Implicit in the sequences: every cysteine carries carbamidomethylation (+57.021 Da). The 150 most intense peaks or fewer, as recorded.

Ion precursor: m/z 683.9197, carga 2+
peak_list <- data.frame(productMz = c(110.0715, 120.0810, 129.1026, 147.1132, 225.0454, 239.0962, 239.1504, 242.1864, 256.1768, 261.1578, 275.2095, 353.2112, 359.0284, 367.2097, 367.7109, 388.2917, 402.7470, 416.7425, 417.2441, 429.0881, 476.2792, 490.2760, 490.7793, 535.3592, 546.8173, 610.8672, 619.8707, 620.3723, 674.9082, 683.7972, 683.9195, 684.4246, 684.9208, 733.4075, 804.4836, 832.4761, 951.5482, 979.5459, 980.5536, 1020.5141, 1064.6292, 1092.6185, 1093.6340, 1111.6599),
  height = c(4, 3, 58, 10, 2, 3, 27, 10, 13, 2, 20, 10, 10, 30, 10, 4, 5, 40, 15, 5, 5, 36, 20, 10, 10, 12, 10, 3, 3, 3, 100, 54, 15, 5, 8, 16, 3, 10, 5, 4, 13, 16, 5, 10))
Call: VRPVSGHVFLKK
Probability: 99%
Close rivals: -
Mods: none
Formula: C64H107N19O14
Monoisotopic mass: 1365.8245 Da
Explained intensity: 90%
Bond coverage: 6 of 11
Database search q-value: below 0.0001
Species: Myxococcus xanthus
Observed mass: 1365.825 Da
Stretches of unproven order: V1-R2, P3-H7
Fragment matches: 147.1132 [y1], 275.2095 [y2], 388.2917 [y3], 535.3592 [y4], 1111.6599 [y10], 256.1768 [b2], 733.4075 [b7], 367.2097 [b7^2], 832.4761 [b8], 416.7425 [b8^2], 979.5459 [b9], 490.2760 [b9^2], 1092.6185 [b10], 546.8173 [b10^2], 610.8672 [b11^2], 129.1026 [y1-18], 239.1504 [b2-17], 804.4836 [a8], 951.5482 [a9], 1064.6292 [a10], 674.9082 [parent-18^2], 683.9195 [parent^2], 242.1864 [internal LK], 261.1578 [internal FL], 110.0715 [immonium H], 120.0810 [immonium F], 367.7109 [b7^2 M+1], 417.2441 [b8^2 M+1], 490.7793 [b9^2 M+1], 684.4246 [parent^2 M+1], 684.9208 [parent^2 M+2], 980.5536 [b9 M+1]

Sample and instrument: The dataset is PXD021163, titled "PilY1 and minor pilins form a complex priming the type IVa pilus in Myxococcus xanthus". The sample comes from Myxococcus xanthus DK 1622. Experimental condition: strain: DK1622 derivative. Enzymatic digestion was performed using trypsin. The instrument was Q Exactive.